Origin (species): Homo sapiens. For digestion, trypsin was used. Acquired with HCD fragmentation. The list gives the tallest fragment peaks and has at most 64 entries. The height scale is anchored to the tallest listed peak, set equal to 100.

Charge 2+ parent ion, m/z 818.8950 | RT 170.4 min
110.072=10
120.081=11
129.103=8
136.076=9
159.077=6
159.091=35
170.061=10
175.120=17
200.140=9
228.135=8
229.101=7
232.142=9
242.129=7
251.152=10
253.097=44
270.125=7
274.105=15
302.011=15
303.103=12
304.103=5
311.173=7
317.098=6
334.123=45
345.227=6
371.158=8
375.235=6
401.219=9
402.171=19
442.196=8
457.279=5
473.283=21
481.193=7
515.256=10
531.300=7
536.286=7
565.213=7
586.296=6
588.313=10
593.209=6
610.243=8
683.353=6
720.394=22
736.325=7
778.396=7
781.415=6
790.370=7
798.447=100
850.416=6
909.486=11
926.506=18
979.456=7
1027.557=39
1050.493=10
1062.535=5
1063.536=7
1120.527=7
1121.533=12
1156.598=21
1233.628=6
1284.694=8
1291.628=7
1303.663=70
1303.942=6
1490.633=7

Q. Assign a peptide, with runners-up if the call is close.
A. WM(ox)FETQPLDQLGR
Confidence in the match: 0.99
Close rivals: nothing close

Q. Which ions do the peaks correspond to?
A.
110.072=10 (unassigned)
120.081=11 (imm F)
129.103=8 (unassigned)
136.076=9 (unassigned)
159.077=6 (unassigned)
159.091=35 (imm W)
170.061=10 (unassigned)
175.120=17 (y(1))
200.140=9 (unassigned)
228.135=8 (unassigned)
229.101=7 (unassigned)
232.142=9 (y(2))
242.129=7 (unassigned)
251.152=10 (unassigned)
253.097=44 (unassigned)
270.125=7 (b(2)-CH4SO)
274.105=15 (unassigned)
302.011=15 (unassigned)
303.103=12 (unassigned)
304.103=5 (unassigned)
311.173=7 (unassigned)
317.098=6 (unassigned)
334.123=45 (b(2))
345.227=6 (y(3))
371.158=8 (unassigned)
375.235=6 (unassigned)
401.219=9 (unassigned)
402.171=19 (unassigned)
442.196=8 (unassigned)
457.279=5 (unassigned)
473.283=21 (y(4))
481.193=7 (b(3))
515.256=10 (unassigned)
531.300=7 (unassigned)
536.286=7 (unassigned)
565.213=7 (unassigned)
586.296=6 (unassigned)
588.313=10 (y(5))
593.209=6 (unassigned)
610.243=8 (b(4))
683.353=6 (unassigned)
720.394=22 (unassigned)
736.325=7 (unassigned)
778.396=7 (unassigned)
781.415=6 (y(7)-NH3)
790.370=7 (unassigned)
798.447=100 (y(7))
850.416=6 (unassigned)
909.486=11 (y(8)-NH3)
926.506=18 (y(8))
979.456=7 (unassigned)
1027.557=39 (y(9))
1050.493=10 (unassigned)
1062.535=5 (unassigned)
1063.536=7 (unassigned)
1120.527=7 (unassigned)
1121.533=12 (unassigned)
1156.598=21 (y(10))
1233.628=6 (unassigned)
1284.694=8 (unassigned)
1291.628=7 (unassigned)
1303.663=70 (y(11))
1303.942=6 (unassigned)
1490.633=7 (unassigned)

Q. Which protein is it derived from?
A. Xin actin-binding repeat-containing protein 1 (XIRP1, Q702N8), residues 514 to 526.

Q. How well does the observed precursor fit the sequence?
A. The calculated m/z is 818.8930, so the error is +2.4 ppm.

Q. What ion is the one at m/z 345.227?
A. The signal at m/z 345.227 corresponds to y(3), namely the last 3 residues (LGR), charge 1+.